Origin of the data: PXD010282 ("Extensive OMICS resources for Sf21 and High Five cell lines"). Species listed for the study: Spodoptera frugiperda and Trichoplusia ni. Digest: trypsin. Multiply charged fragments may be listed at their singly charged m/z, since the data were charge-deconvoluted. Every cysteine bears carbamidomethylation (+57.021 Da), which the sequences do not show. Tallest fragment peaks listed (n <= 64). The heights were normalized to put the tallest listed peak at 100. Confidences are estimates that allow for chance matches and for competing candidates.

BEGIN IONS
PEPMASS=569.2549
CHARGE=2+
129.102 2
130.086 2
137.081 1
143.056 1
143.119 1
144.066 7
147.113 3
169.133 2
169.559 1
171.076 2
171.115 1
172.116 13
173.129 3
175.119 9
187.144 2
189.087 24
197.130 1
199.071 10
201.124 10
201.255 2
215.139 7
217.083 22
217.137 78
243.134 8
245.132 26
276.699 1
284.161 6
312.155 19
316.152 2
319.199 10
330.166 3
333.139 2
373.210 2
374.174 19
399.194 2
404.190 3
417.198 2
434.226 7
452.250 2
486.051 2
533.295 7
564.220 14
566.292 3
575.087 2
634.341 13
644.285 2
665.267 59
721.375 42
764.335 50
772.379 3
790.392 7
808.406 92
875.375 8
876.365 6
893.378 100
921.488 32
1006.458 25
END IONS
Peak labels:
175.119  y1 +R
404.190  y3 +ND
564.220  y4 +C
665.267  y5 +T
333.139  y5++
764.335  y6 +V
893.378  y7 +E
1006.458  y8 +L
245.132  b2 +ML
374.174  b3 +E
875.375  y7-H2O
217.137  a2
173.129  int(VT-CO)
201.124  int(VT)
215.139  int(LE-CO)
243.134  int(LE)
312.155  int(EVT-H2O)
330.166  int(EVT)
Match: MLEVTCNDR
Estimated confidence: very high
Mods: only the fixed ones
Chemical formula: C44H76N14O17S2
Share of listed intensity explained: 56%
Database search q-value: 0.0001
Protein's organism: Spodoptera frugiperda
Measured neutral mass: 1136.495 Da